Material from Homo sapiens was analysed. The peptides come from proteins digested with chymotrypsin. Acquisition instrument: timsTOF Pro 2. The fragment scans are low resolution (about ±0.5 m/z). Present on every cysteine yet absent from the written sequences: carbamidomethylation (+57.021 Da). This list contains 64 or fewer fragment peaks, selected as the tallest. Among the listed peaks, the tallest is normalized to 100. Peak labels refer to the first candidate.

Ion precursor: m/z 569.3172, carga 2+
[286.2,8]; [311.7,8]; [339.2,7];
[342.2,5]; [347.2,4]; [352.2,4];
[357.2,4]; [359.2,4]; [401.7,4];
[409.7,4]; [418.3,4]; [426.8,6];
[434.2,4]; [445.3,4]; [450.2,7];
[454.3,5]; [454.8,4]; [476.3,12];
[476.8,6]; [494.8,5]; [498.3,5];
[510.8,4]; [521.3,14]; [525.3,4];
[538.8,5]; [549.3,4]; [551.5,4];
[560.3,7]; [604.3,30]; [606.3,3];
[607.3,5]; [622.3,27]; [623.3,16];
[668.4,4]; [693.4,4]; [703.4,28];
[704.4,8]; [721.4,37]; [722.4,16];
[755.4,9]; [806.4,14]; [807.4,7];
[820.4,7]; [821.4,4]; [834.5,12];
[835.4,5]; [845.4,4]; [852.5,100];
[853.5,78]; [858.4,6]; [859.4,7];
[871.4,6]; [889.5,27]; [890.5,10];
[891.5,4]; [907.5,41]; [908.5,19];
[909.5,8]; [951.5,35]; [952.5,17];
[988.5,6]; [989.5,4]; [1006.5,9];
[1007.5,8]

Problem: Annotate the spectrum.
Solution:
852.5 → y8
907.5 → b9
951.5 → y9
889.5 → b9-18
908.5 → b9 iso1
952.5 → y9 iso1
806.4 → b8
834.5 → y8-18
476.3 → y9(2+)
1006.5 → b10
755.4 → y7
286.2 → b3
807.4 → b8 iso1
560.3 → precursor-18(2+)
426.8 → y8(2+)
988.5 → b10-18
607.3 → b6
668.4 → y6

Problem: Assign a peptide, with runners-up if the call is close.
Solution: SVVPSHQATVL
Confidence in the match: almost certain, 99%

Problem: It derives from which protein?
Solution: Ketimine reductase mu-crystallin (CRYM, Q14894), residues 87 to 97.